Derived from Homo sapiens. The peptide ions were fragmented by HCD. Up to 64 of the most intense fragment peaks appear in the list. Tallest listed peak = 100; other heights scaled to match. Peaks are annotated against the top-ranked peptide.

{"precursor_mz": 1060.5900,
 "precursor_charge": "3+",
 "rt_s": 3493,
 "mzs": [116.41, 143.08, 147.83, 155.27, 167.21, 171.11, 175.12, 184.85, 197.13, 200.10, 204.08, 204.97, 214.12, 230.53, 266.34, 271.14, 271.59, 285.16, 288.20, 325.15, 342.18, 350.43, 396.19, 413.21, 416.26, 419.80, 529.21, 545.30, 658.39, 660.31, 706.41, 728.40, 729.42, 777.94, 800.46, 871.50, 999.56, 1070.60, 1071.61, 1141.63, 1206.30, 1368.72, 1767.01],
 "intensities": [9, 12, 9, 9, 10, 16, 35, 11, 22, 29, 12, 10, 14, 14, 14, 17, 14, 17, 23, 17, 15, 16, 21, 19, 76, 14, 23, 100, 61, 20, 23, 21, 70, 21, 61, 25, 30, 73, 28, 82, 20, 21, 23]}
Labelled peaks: 545.30 is y4 | 1141.63 is y11 | 416.26 is y3 | 1070.60 is y10 | 729.42 is y6 | 800.46 is y7 | 658.39 is y5 | 175.12 is y1 | 999.56 is y9 | 200.10 is int(AQ) | 871.50 is y8 | 288.20 is y2 | 197.13 is int(PV) | 728.40 is b16²⁺ | 285.16 is int(AAAA) | 271.14 is int(AAQ) | 171.11 is int(VA) | 342.18 is int(AAQA) | 214.12 is int(AAA) | 143.08 is int(AA)
ID: LAGHPVVAAQAAAVQAAAAQAAVAAQAAALEQLR selected as M+1 - 0.90
Modified residues: none
Molecular formula: C138H232N44O42
Organism: Homo sapiens
Measured neutral mass: 3178.748 Da (M+1 peak)
Residues whose order the peaks leave open: L1-A16, A17-V23